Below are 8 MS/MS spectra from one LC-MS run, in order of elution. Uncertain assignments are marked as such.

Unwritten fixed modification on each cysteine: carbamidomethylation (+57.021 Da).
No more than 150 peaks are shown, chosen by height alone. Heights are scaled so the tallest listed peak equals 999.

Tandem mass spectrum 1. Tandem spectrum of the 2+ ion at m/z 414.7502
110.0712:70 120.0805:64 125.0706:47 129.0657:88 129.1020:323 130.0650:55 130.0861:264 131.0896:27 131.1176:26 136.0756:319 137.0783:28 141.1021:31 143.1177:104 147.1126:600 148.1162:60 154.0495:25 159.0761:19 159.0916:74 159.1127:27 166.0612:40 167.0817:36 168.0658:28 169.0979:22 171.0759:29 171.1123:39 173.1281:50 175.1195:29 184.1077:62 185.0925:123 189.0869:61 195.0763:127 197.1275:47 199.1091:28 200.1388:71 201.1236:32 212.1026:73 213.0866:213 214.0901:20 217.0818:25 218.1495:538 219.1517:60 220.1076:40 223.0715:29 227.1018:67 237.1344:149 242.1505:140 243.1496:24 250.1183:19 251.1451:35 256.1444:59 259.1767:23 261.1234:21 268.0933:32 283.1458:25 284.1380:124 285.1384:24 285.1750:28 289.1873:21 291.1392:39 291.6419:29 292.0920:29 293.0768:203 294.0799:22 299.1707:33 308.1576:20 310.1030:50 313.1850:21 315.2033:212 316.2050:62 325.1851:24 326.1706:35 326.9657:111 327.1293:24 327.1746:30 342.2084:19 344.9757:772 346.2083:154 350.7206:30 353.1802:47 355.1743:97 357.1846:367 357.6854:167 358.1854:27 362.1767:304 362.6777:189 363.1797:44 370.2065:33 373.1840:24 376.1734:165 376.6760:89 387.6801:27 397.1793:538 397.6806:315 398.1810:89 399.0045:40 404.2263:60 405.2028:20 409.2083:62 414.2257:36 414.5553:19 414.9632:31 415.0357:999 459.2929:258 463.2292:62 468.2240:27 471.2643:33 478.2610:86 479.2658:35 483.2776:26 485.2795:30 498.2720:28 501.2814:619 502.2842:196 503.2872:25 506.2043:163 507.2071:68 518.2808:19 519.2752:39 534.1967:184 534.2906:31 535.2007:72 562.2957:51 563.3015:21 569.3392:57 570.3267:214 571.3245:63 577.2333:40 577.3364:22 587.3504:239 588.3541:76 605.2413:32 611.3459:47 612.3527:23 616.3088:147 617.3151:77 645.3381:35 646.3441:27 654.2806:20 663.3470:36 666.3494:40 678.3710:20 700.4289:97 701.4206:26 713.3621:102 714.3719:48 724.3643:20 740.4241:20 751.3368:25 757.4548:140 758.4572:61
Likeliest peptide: AGLQLGAAK - 99%
Chemical formula: C36H65N11O11
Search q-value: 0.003
Observed mass: 827.486 Da
Cleavage: one end was not made by the enzyme
Peak labels: 129.0657 [b2], 129.1020 [y1-H2O], 130.0861 [y1-NH3], 131.0896 [y1-NH3 iso1], 147.1126 [y1], 148.1162 [y1 iso1], 200.1388 [y2-H2O], 201.1236 [y2-NH3], 218.1495 [y2], 219.1517 [y2 iso1], 242.1505 [b3], 289.1873 [y3], 299.1707 [internal GLQ], 313.1850 [internal LGAA], 342.2084 [y7-NH3^2+], 346.2083 [y4], 350.7206 [y7^2+], 353.1802 [b4-NH3], 370.2065 [b4], 459.2929 [y5], 570.3267 [y6-NH3], 571.3245 [y6-NH3 iso1], 587.3504 [y6], 588.3541 [y6 iso1], 611.3459 [b7], 612.3527 [b7 iso1], 700.4289 [y7], 740.4241 [y8-NH3], 757.4548 [y8], 758.4572 [y8 iso1]

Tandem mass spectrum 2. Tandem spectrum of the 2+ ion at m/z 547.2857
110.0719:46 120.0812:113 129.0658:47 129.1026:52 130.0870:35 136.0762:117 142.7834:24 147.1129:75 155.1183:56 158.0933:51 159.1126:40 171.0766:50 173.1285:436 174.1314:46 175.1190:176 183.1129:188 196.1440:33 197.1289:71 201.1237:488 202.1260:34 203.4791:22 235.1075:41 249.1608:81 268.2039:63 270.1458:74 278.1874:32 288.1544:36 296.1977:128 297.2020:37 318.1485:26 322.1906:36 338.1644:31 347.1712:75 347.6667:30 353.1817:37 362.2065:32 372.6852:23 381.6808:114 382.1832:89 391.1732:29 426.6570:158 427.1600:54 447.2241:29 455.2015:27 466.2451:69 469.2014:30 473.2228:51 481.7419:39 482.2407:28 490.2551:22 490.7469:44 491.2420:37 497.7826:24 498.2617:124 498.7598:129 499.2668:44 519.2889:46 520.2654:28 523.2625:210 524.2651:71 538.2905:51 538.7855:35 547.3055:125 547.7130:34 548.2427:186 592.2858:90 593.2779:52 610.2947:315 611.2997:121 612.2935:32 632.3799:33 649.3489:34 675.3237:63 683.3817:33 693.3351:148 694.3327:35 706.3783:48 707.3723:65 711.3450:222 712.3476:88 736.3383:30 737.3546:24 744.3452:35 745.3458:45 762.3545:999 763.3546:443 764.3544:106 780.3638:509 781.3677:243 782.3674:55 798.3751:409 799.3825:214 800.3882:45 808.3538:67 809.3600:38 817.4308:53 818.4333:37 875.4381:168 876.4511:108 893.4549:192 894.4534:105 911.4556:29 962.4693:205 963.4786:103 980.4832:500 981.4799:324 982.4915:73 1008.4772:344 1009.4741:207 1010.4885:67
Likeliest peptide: ISIST[Dehydrated]SGGSFR - 75%; else ISIS[Dehydrated]TSGGSFR - 5%; else none of these - 20%
Localization is not certain.
Observed mass: 1092.557 Da
Peak labels (top candidate): 120.0812 [immonium F], 158.0933 [y1-NH3], 171.0766 [internal ST[Dehydrated]], 173.1285 [a2], 174.1314 [a2 iso1], 175.1190 [y1], 183.1129 [b2-H2O], 201.1237 [b2], 202.1260 [b2 iso1], 235.1075 [internal SF], 270.1458 [internal SIS-H2O], 288.1544 [internal SIS], 296.1977 [b3-H2O], 297.2020 [b3-H2O iso1], 322.1906 [y2], 338.1644 [y7-H2O^2+], 347.1712 [y7^2+], 381.6808 [y8-H2O^2+], 382.1832 [y8-H2O^2+ iso1], 447.2241 [y9^2+], 466.2451 [y4], 481.7419 [y10-H2O^2+], 482.2407 [y10-H2O^2+ iso1], 490.7469 [y10^2+], 523.2625 [y5], 524.2651 [y5 iso1], 538.2905 [precursor-H2O^2+], 592.2858 [y6-H2O], 593.2779 [y6-NH3], 610.2947 [y6], 611.2997 [y6 iso1], 675.3237 [y7-H2O], 693.3351 [y7], 694.3327 [y7 iso1], 762.3545 [y8-H2O], 763.3546 [y8-H2O iso1], 764.3544 [y8-H2O iso2], 780.3638 [y8], 781.3677 [y8 iso1], 782.3674 [y8 iso2], 875.4381 [y9-H2O], 893.4549 [y9], 894.4534 [y9 iso1], 962.4693 [y10-H2O], 963.4786 [y10-H2O iso1], 980.4832 [y10], 981.4799 [y10 iso1], 982.4915 [y10 iso2]

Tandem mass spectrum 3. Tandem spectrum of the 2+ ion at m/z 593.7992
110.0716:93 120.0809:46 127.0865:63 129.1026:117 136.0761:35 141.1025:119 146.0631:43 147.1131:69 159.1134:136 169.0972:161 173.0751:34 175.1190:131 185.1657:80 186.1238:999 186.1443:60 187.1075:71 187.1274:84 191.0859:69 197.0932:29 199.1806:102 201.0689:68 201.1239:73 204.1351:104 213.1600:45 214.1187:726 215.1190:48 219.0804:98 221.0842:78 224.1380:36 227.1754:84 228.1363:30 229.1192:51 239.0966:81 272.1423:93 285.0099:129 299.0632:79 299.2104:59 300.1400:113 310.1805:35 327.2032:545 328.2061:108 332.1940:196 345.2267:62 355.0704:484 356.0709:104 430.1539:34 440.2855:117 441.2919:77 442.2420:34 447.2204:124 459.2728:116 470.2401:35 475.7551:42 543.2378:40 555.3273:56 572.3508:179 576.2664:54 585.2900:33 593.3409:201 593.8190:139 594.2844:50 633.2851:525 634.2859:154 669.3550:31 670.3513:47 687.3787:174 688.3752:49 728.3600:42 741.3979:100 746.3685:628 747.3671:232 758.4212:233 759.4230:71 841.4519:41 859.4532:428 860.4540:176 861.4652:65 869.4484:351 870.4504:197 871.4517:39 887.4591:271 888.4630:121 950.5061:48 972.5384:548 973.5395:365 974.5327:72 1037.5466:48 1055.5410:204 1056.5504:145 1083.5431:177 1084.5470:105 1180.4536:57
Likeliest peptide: MSVE[Dehydrated]ADINGLR - 85%; else none of these - 15%
Chemical formula: C49H83N15O17S
Observed mass: 1185.584 Da
Peak labels: 175.1190 [y1], 191.0859 [a2], 201.0689 [b2-H2O], 219.0804 [b2], 300.1400 [b3-H2O], 345.2267 [y3], 442.2420 [y4-NH3], 459.2728 [y4], 475.7551 [y9-H2O^2+], 555.3273 [y5-NH3], 572.3508 [y5], 585.2900 [precursor-NH3^2+], 670.3513 [y6-NH3], 687.3787 [y6], 741.3979 [y7-NH3], 758.4212 [y7], 759.4230 [y7 iso1], 869.4484 [y8], 870.4504 [y8 iso1], 871.4517 [y8 iso2], 950.5061 [y9-H2O], 1037.5466 [y10-H2O], 1055.5410 [y10], 1056.5504 [y10 iso1]

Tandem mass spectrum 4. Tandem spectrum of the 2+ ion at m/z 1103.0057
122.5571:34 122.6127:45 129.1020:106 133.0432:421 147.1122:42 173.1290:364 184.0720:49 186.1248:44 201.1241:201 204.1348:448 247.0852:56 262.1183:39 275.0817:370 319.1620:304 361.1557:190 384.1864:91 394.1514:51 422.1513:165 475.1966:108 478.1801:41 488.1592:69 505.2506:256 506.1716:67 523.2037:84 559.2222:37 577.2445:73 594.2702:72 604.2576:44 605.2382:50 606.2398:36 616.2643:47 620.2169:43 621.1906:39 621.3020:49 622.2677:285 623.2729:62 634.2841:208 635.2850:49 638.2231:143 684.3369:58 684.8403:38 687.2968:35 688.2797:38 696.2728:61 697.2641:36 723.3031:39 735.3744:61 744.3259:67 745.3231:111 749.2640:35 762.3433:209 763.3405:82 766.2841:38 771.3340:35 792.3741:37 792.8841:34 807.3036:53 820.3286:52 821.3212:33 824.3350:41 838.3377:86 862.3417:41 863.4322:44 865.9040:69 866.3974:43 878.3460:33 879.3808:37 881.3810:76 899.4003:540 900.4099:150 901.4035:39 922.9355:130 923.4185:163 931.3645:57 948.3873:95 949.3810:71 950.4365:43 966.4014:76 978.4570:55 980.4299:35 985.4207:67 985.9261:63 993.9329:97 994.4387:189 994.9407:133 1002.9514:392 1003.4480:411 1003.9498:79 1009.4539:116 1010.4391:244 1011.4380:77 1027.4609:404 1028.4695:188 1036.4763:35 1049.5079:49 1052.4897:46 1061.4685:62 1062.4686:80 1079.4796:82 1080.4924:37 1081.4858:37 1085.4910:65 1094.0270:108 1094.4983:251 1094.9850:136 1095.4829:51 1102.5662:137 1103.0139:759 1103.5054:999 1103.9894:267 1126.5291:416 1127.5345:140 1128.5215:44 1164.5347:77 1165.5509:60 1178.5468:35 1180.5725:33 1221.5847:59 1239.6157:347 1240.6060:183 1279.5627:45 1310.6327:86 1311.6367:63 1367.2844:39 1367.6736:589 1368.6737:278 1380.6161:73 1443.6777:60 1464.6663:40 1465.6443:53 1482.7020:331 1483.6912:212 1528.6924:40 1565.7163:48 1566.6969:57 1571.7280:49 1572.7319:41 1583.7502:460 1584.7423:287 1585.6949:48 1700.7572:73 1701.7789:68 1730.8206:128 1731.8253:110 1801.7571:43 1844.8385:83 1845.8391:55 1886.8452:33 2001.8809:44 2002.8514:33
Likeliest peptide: TVCNFTDGALVQHQEWDGK - 99%
Chemical formula: C95H141N27O32S
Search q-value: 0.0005
Observed mass: 2203.997 Da
Cleavage: one end was not made by the enzyme
Peak labels: 129.1020 [y1-H2O], 133.0432 [immonium C(cam)], 147.1122 [y1], 173.1290 [a2], 186.1248 [y2-H2O], 201.1241 [b2], 204.1348 [y2], 247.0852 [internal CN-CO], 262.1183 [internal NF], 275.0817 [internal CN], 319.1620 [y3], 361.1557 [b3], 422.1513 [internal CNF], 475.1966 [b4], 594.2702 [a5], 604.2576 [b5-H2O], 605.2382 [b5-NH3], 606.2398 [b5-NH3 iso1], 622.2677 [b5], 623.2729 [b5 iso1], 634.2841 [y5], 635.2850 [y5 iso1], 684.3369 [y12^2+], 684.8403 [y12^2+ iso1], 744.3259 [y6-H2O], 745.3231 [y6-NH3], 762.3433 [y6], 763.3405 [y6 iso1], 792.3741 [y14^2+], 820.3286 [b7-H2O], 821.3212 [b7-NH3], 838.3377 [b7], 865.9040 [y15^2+], 878.3460 [b8-NH3], 881.3810 [y7-H2O], 899.4003 [y7], 900.4099 [y7 iso1], 922.9355 [y16^2+], 948.3873 [b9-H2O], 966.4014 [b9], 993.9329 [y17-H2O^2+], 994.4387 [y17-NH3^2+], 994.9407 [y17-NH3^2+ iso1], 1002.9514 [y17^2+], 1003.4480 [y17^2+ iso1], 1003.9498 [y17^2+ iso2], 1009.4539 [y8-H2O], 1010.4391 [y8-NH3], 1011.4380 [y8-NH3 iso1], 1027.4609 [y8], 1028.4695 [y8 iso1], 1052.4897 [y18^2+], 1061.4685 [b10-H2O], 1062.4686 [b10-NH3], 1079.4796 [b10], 1080.4924 [b10 iso1], 1094.4983 [precursor-NH3^2+], 1103.0139 [precursor^2+], 1126.5291 [y9], 1127.5345 [y9 iso1], 1178.5468 [b11], 1239.6157 [y10], 1367.6736 [y12], 1368.6737 [y12 iso1], 1443.6777 [b13], 1482.7020 [y13], 1571.7280 [b14], 1572.7319 [b14 iso1], 1583.7502 [y14], 1584.7423 [y14 iso1], 1700.7572 [b15], 1730.8206 [y15], 1731.8253 [y15 iso1], 1844.8385 [y16], 1845.8391 [y16 iso1], 1886.8452 [b16], 2001.8809 [b17]

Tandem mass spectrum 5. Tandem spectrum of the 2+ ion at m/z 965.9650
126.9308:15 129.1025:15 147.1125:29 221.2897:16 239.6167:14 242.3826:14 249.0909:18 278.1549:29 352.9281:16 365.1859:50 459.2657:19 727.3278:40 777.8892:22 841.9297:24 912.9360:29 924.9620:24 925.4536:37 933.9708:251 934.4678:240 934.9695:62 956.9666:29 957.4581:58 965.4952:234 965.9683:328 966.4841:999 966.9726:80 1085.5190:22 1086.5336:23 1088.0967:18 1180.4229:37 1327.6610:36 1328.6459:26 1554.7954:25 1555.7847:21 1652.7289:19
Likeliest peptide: TM[Oxidation]QNLEIELQSQLSMK, carrying a sodium ion in place of a proton (+21.982 Da) at an undetermined site - 40%; else none of these - 60%
Observed mass: 1929.915 Da
Peak labels: 129.1025 [y1-H2O], 147.1125 [y1], 249.0909 [b2], 278.1549 [y2], 365.1859 [y3], 777.8892 [y13^2+], 841.9297 [y14^2+], 933.9708 [precursor-CH4SO^2+], 934.4678 [precursor-CH4SO^2+ iso1], 934.9695 [precursor-CH4SO^2+ iso2], 956.9666 [precursor-H2O^2+], 957.4581 [precursor-NH3^2+], 965.9683 [precursor^2+], 1085.5190 [y9], 1327.6610 [y11], 1554.7954 [y13]

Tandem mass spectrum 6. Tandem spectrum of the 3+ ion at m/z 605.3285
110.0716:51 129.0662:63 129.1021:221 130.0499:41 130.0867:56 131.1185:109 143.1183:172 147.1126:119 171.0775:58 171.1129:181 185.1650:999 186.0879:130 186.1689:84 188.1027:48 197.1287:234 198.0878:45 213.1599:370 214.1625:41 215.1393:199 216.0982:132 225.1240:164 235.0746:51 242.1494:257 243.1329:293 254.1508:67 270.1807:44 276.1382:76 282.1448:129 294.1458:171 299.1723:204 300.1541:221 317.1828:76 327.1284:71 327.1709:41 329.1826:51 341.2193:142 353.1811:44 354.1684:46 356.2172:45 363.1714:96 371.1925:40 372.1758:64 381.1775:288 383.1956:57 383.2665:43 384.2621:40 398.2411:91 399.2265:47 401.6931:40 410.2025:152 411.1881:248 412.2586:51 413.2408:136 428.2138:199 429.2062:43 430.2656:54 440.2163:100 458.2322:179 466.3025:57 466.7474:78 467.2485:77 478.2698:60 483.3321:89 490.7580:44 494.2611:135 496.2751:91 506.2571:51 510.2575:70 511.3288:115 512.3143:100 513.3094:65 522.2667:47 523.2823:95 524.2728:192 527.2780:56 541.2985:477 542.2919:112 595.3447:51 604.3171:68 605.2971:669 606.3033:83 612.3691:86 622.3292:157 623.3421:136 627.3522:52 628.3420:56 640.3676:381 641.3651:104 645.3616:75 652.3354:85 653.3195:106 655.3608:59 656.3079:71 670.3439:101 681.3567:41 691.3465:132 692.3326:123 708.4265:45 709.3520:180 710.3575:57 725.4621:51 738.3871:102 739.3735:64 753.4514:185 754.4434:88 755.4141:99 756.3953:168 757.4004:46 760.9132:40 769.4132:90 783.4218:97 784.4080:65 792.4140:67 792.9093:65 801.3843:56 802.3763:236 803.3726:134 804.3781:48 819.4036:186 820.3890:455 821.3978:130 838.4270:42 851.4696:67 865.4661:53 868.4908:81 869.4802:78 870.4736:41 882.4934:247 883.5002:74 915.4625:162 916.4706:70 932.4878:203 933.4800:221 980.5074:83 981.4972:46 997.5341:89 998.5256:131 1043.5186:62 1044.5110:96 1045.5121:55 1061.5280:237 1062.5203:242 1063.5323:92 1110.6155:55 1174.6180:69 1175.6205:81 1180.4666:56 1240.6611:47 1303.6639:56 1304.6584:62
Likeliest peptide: VLQGLEIELQS[Dehydrated]QLSM[Oxidation]K - 80%; else none of these - 20%
Observed mass: 1812.964 Da
Peak labels: 129.1021 [y1-H2O], 130.0867 [y1-NH3], 143.1183 [internal GL-CO], 147.1126 [y1], 171.1129 [internal GL], 185.1650 [a2], 186.0879 [internal QG], 186.1689 [a2 iso1], 198.0878 [internal QS[Dehydrated]], 213.1599 [b2], 214.1625 [b2 iso1], 215.1393 [internal LE-CO], 225.1240 [internal LE-H2O], 235.0746 [internal SM[Oxidation]], 242.1494 [internal LQ], 243.1329 [internal LE], 276.1382 [y2-H2O], 282.1448 [internal GLE-H2O], 294.1458 [y2], 299.1723 [internal LQG], 300.1541 [internal GLE], 317.1828 [y3-CH4SO], 329.1826 [internal QLS], 341.2193 [b3], 353.1811 [internal ELQ-H2O], 354.1684 [internal EIE-H2O], 356.2172 [internal LEI], 363.1714 [y3-H2O], 371.1925 [internal ELQ], 372.1758 [internal EIE], 381.1775 [y3], 398.2411 [b4], 401.6931 [y7-NH3^2+], 410.2025 [y7^2+], 412.2586 [internal LQGL], 413.2408 [internal GLEI], 428.2138 [internal QGLE], 430.2656 [y4-CH4SO], 440.2163 [internal ELQS[Dehydrated]], 458.2322 [y8-NH3^2+], 466.7474 [y8^2+], 467.2485 [y8^2+ iso1], 483.3321 [a5], 494.2611 [y4], 511.3288 [b5], 522.2667 [y9-H2O^2+], 612.3691 [a6], 622.3292 [y5], 623.3421 [b6-NH3], 640.3676 [b6], 641.3651 [b6 iso1], 652.3354 [y11^2+], 691.3465 [y6], 753.4514 [b7], 792.4140 [y14-H2O^2+], 792.9093 [y14-H2O^2+ iso1], 801.3843 [y7-H2O], 802.3763 [y7-NH3], 803.3726 [y7-NH3 iso1], 804.3781 [y7-NH3 iso2], 819.4036 [y7], 865.4661 [b8-NH3], 868.4908 [y8-CH4SO], 882.4934 [b8], 883.5002 [b8 iso1], 915.4625 [y8-NH3], 916.4706 [y8-NH3 iso1], 932.4878 [y8], 997.5341 [y9-CH4SO], 1043.5186 [y9-H2O], 1044.5110 [y9-NH3], 1045.5121 [y9-NH3 iso1], 1061.5280 [y9], 1110.6155 [y10-CH4SO], 1174.6180 [y10], 1175.6205 [b11-NH3], 1303.6639 [y11], 1304.6584 [y11 iso1]

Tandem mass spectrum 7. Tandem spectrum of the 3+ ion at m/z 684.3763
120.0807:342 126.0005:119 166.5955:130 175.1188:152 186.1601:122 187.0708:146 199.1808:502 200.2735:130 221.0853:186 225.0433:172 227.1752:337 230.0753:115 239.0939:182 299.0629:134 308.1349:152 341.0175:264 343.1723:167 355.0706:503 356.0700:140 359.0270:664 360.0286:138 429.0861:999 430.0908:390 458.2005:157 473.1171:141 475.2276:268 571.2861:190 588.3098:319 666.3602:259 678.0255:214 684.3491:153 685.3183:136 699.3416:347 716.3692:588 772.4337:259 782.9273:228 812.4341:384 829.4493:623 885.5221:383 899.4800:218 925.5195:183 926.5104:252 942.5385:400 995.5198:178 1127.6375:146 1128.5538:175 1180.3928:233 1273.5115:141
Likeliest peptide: none found
Observed mass: 2050.107 Da

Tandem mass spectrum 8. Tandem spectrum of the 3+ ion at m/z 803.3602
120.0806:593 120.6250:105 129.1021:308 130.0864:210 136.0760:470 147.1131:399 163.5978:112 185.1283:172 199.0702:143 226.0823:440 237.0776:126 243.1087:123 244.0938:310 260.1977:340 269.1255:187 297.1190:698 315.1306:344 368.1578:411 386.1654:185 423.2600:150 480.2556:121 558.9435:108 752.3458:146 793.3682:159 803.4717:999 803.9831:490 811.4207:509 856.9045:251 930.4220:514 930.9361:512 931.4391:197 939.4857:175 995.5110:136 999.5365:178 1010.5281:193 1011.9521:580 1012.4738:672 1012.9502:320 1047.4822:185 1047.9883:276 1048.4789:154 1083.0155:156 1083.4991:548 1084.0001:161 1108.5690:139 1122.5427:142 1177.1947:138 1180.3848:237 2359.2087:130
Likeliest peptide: ENAAYFQFFEEAQSTEAYLK plus a sodium ion in place of a proton (+21.982 Da), site not determined - 90%
Observed mass: 2407.059 Da
Peak labels: 120.0806 [immonium F], 129.1021 [y1-H2O], 130.0864 [y1-NH3], 136.0760 [immonium Y], 147.1131 [y1], 226.0823 [b2-H2O], 244.0938 [b2], 260.1977 [y2], 297.1190 [b3-H2O], 315.1306 [b3], 368.1578 [b4-H2O], 386.1654 [b4], 423.2600 [y3], 811.4207 [y7], 856.9045 [y14^2+], 930.4220 [y15^2+], 939.4857 [y8], 1010.5281 [y9], 1011.9521 [y16^2+], 1047.4822 [y17^2+], 1047.9883 [y17^2+ iso1], 1083.0155 [y18^2+], 1122.5427 [y10-NH3]

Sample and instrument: The material is from Homo sapiens. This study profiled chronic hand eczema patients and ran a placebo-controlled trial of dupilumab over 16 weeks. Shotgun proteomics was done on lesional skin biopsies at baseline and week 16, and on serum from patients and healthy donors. Recorded for this sample: material: skin. Protease for the digest: trypsin. Instrument and fragmentation method: Orbitrap Exploris 480, HCD.